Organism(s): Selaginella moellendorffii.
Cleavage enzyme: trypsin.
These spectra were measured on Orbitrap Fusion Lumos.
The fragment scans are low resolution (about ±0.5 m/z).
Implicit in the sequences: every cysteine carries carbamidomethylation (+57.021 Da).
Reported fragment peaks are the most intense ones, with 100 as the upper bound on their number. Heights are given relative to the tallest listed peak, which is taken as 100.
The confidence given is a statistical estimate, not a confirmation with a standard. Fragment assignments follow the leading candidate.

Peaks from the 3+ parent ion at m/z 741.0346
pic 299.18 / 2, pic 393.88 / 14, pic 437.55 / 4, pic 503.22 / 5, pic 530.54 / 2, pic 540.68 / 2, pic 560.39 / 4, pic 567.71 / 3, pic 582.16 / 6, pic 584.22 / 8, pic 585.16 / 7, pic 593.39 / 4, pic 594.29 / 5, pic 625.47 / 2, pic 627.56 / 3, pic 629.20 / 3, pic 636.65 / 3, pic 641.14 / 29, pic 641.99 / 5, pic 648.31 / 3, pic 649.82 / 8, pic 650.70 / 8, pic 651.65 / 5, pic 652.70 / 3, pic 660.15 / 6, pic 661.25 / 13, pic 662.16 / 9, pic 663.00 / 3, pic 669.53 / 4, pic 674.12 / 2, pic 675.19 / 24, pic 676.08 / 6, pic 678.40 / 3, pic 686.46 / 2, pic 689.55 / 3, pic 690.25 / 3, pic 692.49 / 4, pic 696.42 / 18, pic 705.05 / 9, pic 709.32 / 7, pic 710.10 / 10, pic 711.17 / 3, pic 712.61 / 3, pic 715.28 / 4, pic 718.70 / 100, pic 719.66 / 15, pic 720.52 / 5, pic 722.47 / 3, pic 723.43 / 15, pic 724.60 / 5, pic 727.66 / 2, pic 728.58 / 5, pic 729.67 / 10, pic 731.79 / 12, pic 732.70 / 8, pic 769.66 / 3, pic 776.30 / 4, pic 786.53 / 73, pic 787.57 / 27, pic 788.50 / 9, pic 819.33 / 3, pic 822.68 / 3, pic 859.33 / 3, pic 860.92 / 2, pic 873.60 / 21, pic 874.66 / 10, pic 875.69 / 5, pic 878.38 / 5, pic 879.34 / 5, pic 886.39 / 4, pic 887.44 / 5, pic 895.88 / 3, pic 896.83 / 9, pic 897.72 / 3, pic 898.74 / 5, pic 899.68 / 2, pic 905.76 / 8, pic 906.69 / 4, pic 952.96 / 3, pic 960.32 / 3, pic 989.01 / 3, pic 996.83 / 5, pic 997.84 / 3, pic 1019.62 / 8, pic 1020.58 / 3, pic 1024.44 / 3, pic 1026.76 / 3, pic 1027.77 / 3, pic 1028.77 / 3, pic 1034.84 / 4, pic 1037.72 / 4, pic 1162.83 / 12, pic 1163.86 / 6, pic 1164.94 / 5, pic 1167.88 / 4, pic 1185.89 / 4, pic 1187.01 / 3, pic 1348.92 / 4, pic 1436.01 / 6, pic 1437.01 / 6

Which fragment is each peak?
560.39 y4+ | 689.55 y5+ | 786.53 y6+ | 393.88 y6++ | 873.60 y7+ | 905.76 b8+ | 1034.84 b9+ | 1162.83 b10+ | 1348.92 b11+ | 675.19 b11++ | 1436.01 b12+ | 718.70 b12++ | 787.57 y6+ isotope | 874.66 y7+ isotope | 906.69 b8+ isotope | 1163.86 b10+ isotope | 1437.01 b12+ isotope

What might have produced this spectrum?
1. AIDILHEIEQWSPEEQQR 99%

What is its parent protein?
Haloacid dehalogenase-like hydrolase domain-containing protein (SELMODRAFT_120656, D8SMJ5), residues 47 to 64; number of other genes with the same peptide: 1.

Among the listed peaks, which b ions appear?
b8, b9, b10, b11 and b12.

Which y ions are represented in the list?
y4, y5, y6 and y7.